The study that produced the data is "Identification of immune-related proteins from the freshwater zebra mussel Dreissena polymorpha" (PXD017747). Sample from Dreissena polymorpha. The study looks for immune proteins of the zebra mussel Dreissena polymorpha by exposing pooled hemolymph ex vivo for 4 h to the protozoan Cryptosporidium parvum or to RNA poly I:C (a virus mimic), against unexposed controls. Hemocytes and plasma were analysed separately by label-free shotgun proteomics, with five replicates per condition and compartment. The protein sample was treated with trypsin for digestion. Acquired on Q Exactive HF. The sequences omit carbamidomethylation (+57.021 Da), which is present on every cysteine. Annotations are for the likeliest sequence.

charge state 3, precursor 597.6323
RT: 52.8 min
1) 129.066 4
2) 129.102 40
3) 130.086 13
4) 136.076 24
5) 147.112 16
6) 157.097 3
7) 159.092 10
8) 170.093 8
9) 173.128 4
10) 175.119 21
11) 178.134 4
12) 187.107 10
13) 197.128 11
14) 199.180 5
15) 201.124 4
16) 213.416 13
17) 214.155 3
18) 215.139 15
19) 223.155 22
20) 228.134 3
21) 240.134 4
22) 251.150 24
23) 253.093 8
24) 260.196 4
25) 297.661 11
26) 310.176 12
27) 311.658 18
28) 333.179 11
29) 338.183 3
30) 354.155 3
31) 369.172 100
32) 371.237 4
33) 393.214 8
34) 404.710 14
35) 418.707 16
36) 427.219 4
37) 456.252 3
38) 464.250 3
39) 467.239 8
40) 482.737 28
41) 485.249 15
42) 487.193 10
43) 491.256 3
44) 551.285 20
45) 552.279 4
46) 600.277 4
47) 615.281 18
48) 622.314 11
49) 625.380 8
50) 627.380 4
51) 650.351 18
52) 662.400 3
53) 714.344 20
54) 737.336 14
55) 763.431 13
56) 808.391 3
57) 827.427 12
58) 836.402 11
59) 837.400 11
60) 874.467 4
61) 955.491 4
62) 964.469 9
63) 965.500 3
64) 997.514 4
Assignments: 147.112 is y1 +K; 310.176 is y2 +Y; 615.281 is y5 +SAM(+15.99); 714.344 is y6 +V; 827.427 is y7 +I; 955.491 is y8 +Q; 251.150 is b2 +HL; 338.183 is b3 +S; 485.249 is b4 +F; 622.314 is b5 +H; 311.658 is b5 2+; 737.336 is b6 +D; 369.172 is b6 2+; 836.402 is b7 +V; 418.707 is b7 2+; 964.469 is b8 +Q; 482.737 is b8 2+; 129.102 is y1-H2O; 130.086 is y1-NH3; 393.214 is y3-CH4SO; 464.250 is y4-CH4SO; 551.285 is y5-CH4SO; 650.351 is y6-CH4SO; 763.431 is y7-CH4SO; 467.239 is b4-H2O; 223.155 is a2; 173.128 is internal LS-CO; 187.107 is internal VS; 201.124 is internal LS; 228.134 is internal VQ; 253.093 is internal HD; 487.193 is internal SFHD; 136.076 is Y immonium; 837.400 is b7 iso1
Possible identities:
- HLSFHDVQIVSAM(+15.99)YK (0.99)
Chemical formula: C81H123N21O23S | Calculated mass: 1789.8821 Da | Error: -3.9 ppm | Matched intensity: 74% | Protein: Metalloendopeptidase (DPMN_149958, A0A9D4FCS7) | Precursor neutral mass: 1789.875 Da | Order not fixed by the main ion series: H1-L2, S11-M13